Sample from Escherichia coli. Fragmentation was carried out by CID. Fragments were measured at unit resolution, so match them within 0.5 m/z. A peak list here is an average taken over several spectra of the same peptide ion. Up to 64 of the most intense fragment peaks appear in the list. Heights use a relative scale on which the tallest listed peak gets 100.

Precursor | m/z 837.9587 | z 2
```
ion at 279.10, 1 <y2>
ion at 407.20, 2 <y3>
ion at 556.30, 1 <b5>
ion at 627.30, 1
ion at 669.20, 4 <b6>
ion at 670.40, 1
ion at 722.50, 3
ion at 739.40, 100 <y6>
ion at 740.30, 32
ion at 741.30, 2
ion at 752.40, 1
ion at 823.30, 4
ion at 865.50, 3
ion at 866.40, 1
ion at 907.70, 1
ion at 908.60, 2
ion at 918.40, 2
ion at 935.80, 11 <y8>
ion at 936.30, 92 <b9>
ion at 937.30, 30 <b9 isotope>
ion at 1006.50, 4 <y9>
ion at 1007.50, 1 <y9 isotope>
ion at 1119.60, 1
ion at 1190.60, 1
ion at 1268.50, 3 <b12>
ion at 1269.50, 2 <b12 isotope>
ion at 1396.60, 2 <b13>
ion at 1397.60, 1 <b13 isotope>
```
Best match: EELLAIAPVFGQKPY
Probability correct: 99%
PTMs: none; Elemental formula: C80H123N17O22; Cleavages seen: 6 of 14; From protein: Stringent starvation protein A (sspA, P0ACA3); Residues: 134-148